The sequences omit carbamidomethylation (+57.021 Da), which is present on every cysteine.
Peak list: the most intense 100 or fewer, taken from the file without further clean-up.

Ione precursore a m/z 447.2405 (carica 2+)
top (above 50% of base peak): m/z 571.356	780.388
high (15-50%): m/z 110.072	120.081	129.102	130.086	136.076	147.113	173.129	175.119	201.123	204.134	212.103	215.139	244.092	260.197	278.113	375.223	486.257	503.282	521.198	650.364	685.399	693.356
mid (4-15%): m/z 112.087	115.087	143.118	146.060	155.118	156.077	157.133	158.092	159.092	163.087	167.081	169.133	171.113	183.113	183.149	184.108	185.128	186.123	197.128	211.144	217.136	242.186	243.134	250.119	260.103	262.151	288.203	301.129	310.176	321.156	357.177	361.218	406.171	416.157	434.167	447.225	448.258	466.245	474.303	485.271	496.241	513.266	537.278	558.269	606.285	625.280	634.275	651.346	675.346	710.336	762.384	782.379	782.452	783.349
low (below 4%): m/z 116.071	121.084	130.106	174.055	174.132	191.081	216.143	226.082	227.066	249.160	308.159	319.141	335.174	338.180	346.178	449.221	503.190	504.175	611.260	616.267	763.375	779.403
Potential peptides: {"ISW[Trp->Kynurenin]QDLK": 0.90}
PTMs: oxidation to kynurenine on W3 | Elemental formula: C40H64N10O13 | Calculated mass: 892.4654 Da | Mass error: +1.1 ppm | Share of listed intensity explained: 40% | Bonds covered: 6 of 6 | Stretches of unproven order: none
Annotation:
y1-H2O	129.102
y1-NH3	130.086
y1-H2O+i	130.106
y1	147.113
imm W	159.092
a2	173.129
a2+i	174.132
b2-H2O	183.113
b2	201.123
y2-H2O	242.186
y2	260.197
y5-H2O(2+)	338.180
internal QDL	357.177
y3	375.223
internal SW[Trp->Kynurenin]Q	406.171
internal W[Trp->Kynurenin]QD	434.167
y4-H2O	485.271
y4-NH3	486.257
y4	503.282
internal SW[Trp->Kynurenin]QD	521.198
b5-H2O	616.267
y5-H2O	675.346
y5	693.356
y6-H2O	762.384
y6	780.388

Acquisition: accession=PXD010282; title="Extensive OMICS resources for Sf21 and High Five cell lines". Organisms in this study: Spodoptera frugiperda and Trichoplusia ni. Sample conditions: strain: Sf21; material: cells; extract: tryptic peptides, high pH reversed-phase prefractionated; method: MaxQuant Andromeda peak list, HCD FTMS. Digestion protease: trypsin. Fragment m/z values are singly charged equivalents where a charge could be assigned, and as recorded otherwise.